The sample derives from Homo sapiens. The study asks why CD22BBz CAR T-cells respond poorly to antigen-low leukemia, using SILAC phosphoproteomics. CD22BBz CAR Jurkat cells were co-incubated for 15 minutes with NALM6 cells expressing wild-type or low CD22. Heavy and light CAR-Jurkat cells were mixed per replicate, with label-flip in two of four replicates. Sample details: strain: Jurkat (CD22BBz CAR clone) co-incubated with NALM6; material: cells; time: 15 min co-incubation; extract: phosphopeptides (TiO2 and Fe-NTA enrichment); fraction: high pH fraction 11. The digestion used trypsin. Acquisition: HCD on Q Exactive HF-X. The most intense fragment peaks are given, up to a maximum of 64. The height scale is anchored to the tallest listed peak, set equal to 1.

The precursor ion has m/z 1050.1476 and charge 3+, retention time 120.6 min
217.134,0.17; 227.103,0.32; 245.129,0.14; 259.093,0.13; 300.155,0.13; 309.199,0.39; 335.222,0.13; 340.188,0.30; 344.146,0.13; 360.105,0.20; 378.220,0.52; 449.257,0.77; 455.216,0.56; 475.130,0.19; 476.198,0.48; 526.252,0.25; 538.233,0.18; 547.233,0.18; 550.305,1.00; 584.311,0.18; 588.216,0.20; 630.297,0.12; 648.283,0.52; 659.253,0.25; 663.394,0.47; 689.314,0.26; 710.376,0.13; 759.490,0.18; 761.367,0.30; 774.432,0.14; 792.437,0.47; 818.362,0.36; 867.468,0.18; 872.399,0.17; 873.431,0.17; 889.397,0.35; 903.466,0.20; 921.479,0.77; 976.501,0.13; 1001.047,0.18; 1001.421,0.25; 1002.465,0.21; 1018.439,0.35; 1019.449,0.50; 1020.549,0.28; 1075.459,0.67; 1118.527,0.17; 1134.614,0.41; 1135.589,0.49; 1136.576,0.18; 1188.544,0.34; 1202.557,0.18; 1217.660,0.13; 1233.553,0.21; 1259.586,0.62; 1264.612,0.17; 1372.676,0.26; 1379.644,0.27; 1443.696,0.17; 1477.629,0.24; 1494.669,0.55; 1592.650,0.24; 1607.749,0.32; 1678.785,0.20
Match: AIPELDAYEAEGLALDDEDVEELTAS(ph)QR(+6)
ID confidence: 0.99
Modified residues: phosphorylation on S26 and a heavy SILAC label on R28
Matched intensity: 73%
Bonds covered: 17 of 27
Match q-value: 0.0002
Observed mass: 3147.421 Da
Order not fixed by the main ion series: A1-A7, A10-E11, D17-E18, Q27-R28
Marked peaks: 227.103 is internal PE | 259.093 is internal EE | 300.155 is internal LDA | 309.199 is y2 | 340.188 is internal IPE | 344.146 is internal LDD | 360.105 is internal DDE | 378.220 is y3-H3PO4 | 449.257 is y4-H3PO4 | 455.216 is internal PELD | 475.130 is internal DDED | 476.198 is y3 | 526.252 is internal PELDA | 547.233 is y4 | 550.305 is y5-H3PO4 | 648.283 is y5 | 663.394 is y6-H3PO4 | 689.314 is internal PELDAY | 710.376 is b7 | 761.367 is y6 | 792.437 is y7-H3PO4 | 872.399 is y7-H2O | 873.431 is b8 | 921.479 is y8-H3PO4 | 1001.421 is y8-H2O | 1002.465 is b9 | 1019.449 is y8 | 1020.549 is y9-H3PO4 | 1118.527 is y9 | 1135.589 is y10-H3PO4 | 1202.557 is b11 | 1233.553 is y10 | 1259.586 is b12 | 1264.612 is y11-H3PO4 | 1372.676 is b13 | 1379.644 is y12-H3PO4 | 1443.696 is b14 | 1477.629 is y12 | 1494.669 is y13-H3PO4 | 1592.650 is y13 | 1607.749 is y14-H3PO4 | 1678.785 is y15-H3PO4